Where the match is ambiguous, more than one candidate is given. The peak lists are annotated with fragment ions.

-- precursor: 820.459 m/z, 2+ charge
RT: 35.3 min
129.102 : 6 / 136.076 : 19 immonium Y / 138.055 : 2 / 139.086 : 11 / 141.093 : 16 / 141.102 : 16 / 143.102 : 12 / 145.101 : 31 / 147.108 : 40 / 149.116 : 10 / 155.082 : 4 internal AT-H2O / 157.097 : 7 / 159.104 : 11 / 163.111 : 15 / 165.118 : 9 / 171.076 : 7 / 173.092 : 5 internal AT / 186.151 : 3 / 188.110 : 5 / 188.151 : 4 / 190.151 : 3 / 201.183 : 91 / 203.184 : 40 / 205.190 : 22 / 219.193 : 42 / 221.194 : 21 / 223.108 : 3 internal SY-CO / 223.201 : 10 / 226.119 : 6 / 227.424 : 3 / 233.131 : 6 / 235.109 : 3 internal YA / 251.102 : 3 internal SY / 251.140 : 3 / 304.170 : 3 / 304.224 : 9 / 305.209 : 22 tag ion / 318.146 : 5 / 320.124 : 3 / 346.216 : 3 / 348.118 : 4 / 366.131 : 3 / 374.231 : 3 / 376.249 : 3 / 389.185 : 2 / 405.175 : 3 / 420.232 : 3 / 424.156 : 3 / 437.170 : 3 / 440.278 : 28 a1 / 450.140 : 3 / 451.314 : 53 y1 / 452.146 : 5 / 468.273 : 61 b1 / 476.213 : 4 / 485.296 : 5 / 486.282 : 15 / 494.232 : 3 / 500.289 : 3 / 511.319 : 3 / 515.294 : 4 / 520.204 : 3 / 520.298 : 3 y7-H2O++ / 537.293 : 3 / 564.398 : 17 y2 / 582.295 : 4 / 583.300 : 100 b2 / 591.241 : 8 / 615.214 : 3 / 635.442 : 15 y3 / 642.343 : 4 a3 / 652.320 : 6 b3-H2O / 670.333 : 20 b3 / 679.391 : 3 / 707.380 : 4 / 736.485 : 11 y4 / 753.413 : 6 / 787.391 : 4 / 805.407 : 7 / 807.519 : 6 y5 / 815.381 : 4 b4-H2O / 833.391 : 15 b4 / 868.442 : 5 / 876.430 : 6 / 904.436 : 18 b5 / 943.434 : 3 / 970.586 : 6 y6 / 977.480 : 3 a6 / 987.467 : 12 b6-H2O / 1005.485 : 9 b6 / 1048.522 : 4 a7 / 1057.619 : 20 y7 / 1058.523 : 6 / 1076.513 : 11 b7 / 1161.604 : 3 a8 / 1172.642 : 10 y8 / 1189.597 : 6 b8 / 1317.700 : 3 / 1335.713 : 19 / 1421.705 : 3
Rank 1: [iTRAQ8plex]-YN[Deamidated]SYATALK[iTRAQ8plex]
How sure: 99%
Modified residues: an iTRAQ 8-plex tag on the N-terminus, deamidation on N2 and an iTRAQ 8-plex tag on K9; Chemical formula: C61[13C]14H118N16[15N]2O22; Intensity explained: 44%

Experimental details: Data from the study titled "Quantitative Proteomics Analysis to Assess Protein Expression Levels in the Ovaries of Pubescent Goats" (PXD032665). Organism: Capra hircus. Sample conditions: strain: Anhui white goat; material: ovary; itraq mix: prepubertal and pubertal ovaries. Protease for the digest: trypsin. Acquired on Q Exactive HF.